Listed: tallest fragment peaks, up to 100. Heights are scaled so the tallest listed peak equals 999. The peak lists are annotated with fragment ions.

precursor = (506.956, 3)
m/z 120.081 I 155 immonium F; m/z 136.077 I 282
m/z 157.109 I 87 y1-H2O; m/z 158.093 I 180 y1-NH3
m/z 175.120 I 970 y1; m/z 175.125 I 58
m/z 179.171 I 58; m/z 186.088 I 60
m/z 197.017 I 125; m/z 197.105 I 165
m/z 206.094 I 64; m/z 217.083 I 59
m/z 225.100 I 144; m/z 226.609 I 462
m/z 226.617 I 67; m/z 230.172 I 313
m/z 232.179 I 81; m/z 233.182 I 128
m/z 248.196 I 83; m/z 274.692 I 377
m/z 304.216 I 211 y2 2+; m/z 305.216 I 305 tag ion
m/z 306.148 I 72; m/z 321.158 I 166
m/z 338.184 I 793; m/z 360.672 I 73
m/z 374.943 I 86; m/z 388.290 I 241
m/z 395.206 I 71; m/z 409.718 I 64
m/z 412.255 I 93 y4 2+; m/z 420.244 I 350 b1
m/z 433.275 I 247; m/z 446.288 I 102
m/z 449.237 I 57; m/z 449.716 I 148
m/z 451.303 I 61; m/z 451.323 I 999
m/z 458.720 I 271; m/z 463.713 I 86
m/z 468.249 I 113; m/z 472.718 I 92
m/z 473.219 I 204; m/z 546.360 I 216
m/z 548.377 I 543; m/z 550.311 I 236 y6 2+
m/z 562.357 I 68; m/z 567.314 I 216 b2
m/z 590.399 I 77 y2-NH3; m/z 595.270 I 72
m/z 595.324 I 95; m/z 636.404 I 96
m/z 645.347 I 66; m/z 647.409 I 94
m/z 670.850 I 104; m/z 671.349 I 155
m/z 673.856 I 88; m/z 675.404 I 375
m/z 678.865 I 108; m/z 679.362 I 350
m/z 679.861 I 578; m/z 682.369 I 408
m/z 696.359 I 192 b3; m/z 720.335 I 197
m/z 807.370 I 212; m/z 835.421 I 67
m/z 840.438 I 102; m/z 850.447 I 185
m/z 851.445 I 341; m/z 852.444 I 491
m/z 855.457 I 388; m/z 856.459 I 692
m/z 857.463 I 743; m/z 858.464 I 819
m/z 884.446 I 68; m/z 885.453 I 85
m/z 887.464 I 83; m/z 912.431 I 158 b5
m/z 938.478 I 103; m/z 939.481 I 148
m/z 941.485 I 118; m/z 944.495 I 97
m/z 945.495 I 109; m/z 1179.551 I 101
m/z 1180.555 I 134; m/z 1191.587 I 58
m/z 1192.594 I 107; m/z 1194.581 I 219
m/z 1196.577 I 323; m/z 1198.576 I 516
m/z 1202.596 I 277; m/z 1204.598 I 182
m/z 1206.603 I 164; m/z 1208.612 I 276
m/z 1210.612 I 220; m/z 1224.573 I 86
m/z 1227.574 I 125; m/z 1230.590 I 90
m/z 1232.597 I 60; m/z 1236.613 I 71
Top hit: (tmtpro)-DFESEK(tmtpro)R
ID confidence: 0.90
Molecular formula: C54[13C]14H109N13[15N]4O21
Calculated monoisotopic mass: 1517.8335 Da
Share of listed intensity explained: 15%
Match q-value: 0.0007
Protein: Unconventional myosin-XVIIIa (Myo18a, Q9JMH9)
Location: 1643-1649
Organism: Mus musculus

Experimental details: Sampled organism(s): Mus musculus. Recorded for this sample: run type: fraction series; material: neocortex; fraction: basic pH fraction 54. The digesting enzyme was trypsin. Tandem mass spectra were obtained on Orbitrap Exploris 480 by means of HCD fragmentation.